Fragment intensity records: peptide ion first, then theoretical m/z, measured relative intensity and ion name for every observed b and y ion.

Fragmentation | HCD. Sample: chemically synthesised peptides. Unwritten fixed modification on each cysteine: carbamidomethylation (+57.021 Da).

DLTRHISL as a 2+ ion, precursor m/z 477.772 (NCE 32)
110.07 40 H immonium
132.10 130 y1
219.13 300 y2
229.12 60 b2
312.17 190 b5++
330.17 10 b3
332.22 10 y3
363.72 40 y6++
368.71 140 b6++
412.22 270 b7++
420.26 40 y7++
469.28 60 y4
486.27 230 b4
623.33 999 b5
625.38 80 y5
726.43 310 y6
736.41 160 b6
823.44 50 b7

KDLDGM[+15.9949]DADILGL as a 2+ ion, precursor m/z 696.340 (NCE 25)
132.10 210 y1
189.12 579 y2
244.13 20 b2
302.21 390 y3
357.21 40 b3
415.29 20 y4
472.24 60 b4
489.20 250 b9++
529.26 20 b5
545.74 270 b10++
602.28 190 b11++
676.30 40 b6
791.32 30 b7
862.36 70 b8
977.39 490 b9
1090.47 999 b10
1148.55 40 y11
1203.56 320 b11
1260.58 100 b12

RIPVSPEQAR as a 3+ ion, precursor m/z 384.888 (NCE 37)
175.12 300 y1
184.13 70 b3++
246.16 90 y2
270.19 999 b2
300.66 130 y5++
367.25 40 b3
374.21 330 y3
466.31 430 b4
503.26 509 y4
553.35 100 b5
600.31 490 y5
687.34 90 y6

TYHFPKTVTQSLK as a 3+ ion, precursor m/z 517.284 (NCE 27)
147.11 272 y1
265.12 182 b2
387.70 272 b6++
402.18 272 b3
438.22 91 b7++
501.30 272 y9++
549.25 272 b4
574.84 454 y10++
576.34 545 y5
643.37 999 y11++
675.40 272 y6
774.39 182 b6
776.45 272 y7
1001.60 272 y9

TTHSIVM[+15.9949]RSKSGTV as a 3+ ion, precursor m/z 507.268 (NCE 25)
110.07 108 H immonium
118.09 54 y1
203.10 243 b2
340.16 189 b3
427.19 27 b4
441.23 27 y8++
490.76 81 y9++
547.31 135 y10++
590.82 810 y11++
651.34 27 b12++
659.35 999 y12++
701.86 54 b13++

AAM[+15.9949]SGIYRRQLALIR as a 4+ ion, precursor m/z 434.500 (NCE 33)
143.08 233 b2
175.12 250 y1
288.20 33 y2
290.12 17 b3
396.92 17 y9+++
401.29 50 y3
434.61 33 y10+++
435.29 50 y7++
453.62 183 y11+++
472.32 83 y4
482.63 999 y12+++
531.64 782 y13+++
555.32 416 y14+++
585.41 50 y5
713.47 33 y6
723.44 33 y12++

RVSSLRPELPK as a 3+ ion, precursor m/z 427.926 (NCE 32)
147.11 40 y1
244.17 110 y2
350.22 50 b6++
398.74 20 b7++
430.24 20 b4
463.26 999 b8++
519.81 400 b9++
583.34 10 y5

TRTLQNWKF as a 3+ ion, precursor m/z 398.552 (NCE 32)
166.09 536 y1
180.11 29 b3++
258.16 376 b2
294.18 507 y2
359.20 999 b3
472.29 767 b4
480.26 87 y3
594.30 174 y4
600.35 217 b5
714.39 72 b6
722.36 29 y5

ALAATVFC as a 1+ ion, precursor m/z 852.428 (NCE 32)
179.05 410 y1
185.13 270 b2
256.17 589 b3
326.12 999 y2
327.20 230 b4
425.19 80 y3
428.25 280 b5
526.23 40 y4
527.32 100 b6
674.39 20 b7

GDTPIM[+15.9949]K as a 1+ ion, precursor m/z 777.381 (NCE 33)
274.10 221 b3
294.15 999 y2
371.16 246 b4
407.23 169 y3
484.24 234 b5
504.29 999 y4
605.33 545 y5
631.28 52 b6

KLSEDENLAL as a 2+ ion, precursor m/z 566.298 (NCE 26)
132.10 290 y1
203.14 340 y2
242.19 20 b2
316.22 20 y3
329.22 10 b3
408.69 160 b7++
465.23 230 b8++
500.75 40 b9++
573.29 40 b5
702.33 70 b6
816.37 999 b7
929.46 929 b8
1000.49 410 b9

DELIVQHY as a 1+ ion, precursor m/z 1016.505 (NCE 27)
245.08 150 b2
319.14 999 y2
358.16 669 b3
447.20 340 y3
471.24 629 b4
546.27 430 y4
570.31 270 b5
659.35 130 y5
698.37 130 b6
772.44 120 y6
835.43 360 b7
901.48 80 y7

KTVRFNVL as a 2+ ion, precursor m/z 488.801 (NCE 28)
132.10 430 y1
230.15 40 b2
231.17 110 y2
329.22 10 b3
373.72 230 b6++
423.25 999 b7++
485.32 50 b4
632.39 20 b5
648.38 60 y5
746.43 210 b6
747.45 370 y6
845.50 110 b7
848.50 809 y7